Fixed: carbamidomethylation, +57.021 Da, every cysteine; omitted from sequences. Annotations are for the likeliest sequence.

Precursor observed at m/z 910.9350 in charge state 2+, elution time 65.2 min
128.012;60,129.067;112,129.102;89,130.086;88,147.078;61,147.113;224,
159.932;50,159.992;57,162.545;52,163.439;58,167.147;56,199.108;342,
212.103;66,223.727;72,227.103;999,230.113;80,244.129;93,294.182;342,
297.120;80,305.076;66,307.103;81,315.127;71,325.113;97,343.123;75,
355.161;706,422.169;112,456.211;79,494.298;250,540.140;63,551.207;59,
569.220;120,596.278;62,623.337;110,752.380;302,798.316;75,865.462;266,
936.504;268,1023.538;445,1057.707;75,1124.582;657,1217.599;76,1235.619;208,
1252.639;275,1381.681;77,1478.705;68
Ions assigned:
mz,ion
129.102,y1-18
130.086,y1-17
147.113,y1
199.108,int. PE-28
212.103,int. QT-18
227.103,int. PE
230.113,int. QT
294.182,y2
315.127,a4
325.113,b4-18
343.123,b4
355.161,int. PEQ
422.169,b5-18
456.211,int. PEQT
494.298,y4
551.207,b6-18
569.220,b6
623.337,y5
752.380,y6
798.316,b8
865.462,y7
936.504,y8
1023.538,y9
1124.582,y10
1235.619,y11-17
1252.639,y11
1381.681,y12
Top hit: [Gln->pyro-Glu]-QGSSPEQTSALEESLFK, 99%
Modifications: cyclisation to pyroglutamate on the N-terminus; Monoisotopic mass: 1819.8476 Da; Precursor error: +4.3 ppm; Explained intensity: 84%; Cleavages seen: 12 of 16; From protein: GOLD domain-containing protein (SMACR_02646, A0A8S9A4K4); Organism: Sordaria macrospora; Measured neutral mass: 1819.855 Da; Order not shown by the fragments: Q1-S4, S14-L15

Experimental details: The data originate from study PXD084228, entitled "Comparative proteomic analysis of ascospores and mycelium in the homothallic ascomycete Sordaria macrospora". The sample comes from Sordaria macrospora. Conditions of this sample: genotype: wild type; medium: SWG medium. The enzyme used for digestion was trypsin. Fragment spectra were generated by HCD and measured on Q Exactive HF.